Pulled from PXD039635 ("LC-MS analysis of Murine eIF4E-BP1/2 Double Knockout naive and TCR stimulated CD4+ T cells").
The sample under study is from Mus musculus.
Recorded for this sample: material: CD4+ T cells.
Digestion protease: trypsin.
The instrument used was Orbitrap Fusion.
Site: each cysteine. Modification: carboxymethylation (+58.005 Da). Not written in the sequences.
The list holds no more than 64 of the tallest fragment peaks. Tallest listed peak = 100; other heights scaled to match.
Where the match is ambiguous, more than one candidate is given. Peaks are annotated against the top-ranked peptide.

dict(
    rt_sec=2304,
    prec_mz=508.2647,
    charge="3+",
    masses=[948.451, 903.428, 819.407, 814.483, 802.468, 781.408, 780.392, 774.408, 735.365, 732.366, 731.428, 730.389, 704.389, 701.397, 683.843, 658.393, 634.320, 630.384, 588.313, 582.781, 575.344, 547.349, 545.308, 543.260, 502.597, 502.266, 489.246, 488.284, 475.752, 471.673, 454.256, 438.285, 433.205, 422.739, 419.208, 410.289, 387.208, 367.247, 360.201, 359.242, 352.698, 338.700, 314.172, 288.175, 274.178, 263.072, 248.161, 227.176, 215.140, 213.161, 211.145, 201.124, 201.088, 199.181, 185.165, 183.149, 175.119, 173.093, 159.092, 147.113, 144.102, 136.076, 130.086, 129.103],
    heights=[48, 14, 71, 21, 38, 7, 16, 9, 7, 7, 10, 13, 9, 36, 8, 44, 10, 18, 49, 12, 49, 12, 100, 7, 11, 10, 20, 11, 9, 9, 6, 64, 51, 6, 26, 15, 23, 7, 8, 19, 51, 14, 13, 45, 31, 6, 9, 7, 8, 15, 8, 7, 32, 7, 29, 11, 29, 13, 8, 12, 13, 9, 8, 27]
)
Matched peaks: 175.12 -> y1 | 359.24 -> y3 | 488.28 -> y4 | 545.31 -> y5 | 658.39 -> y6 | 819.41 -> y7 | 948.45 -> y8 | 543.26 -> y9^2 | 683.84 -> y12^2 | 367.25 -> b3 | 438.29 -> b4 | 575.34 -> b5 | 288.18 -> b5^2 | 704.39 -> b6 | 352.70 -> b6^2 | 433.21 -> b7^2 | 582.78 -> b10^2 | 410.29 -> a4 | 547.35 -> a5 | 502.27 -> parent-18^3 | 173.09 -> int(EA-28) | 183.15 -> int(PL-28) | 201.09 -> int(EA) | 211.15 -> int(PL) | 314.17 -> int(EAL) | 502.60 -> parent-18^3 M+1
Sequence: RPLAHECLGEALR [very high, 99%]
PTMs: only the fixed ones
Molecular formula: C64H107N21O20S
Calculated monoisotopic mass: 1521.7722 Da
Cleavages seen: 10 of 12
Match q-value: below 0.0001
Protein match: Rho GTPase-activating protein 45 (Arhgap45, Q3TBD2)
Position in protein: 146-158
Protein's organism: Mus musculus
Precursor neutral mass: 1521.772 Da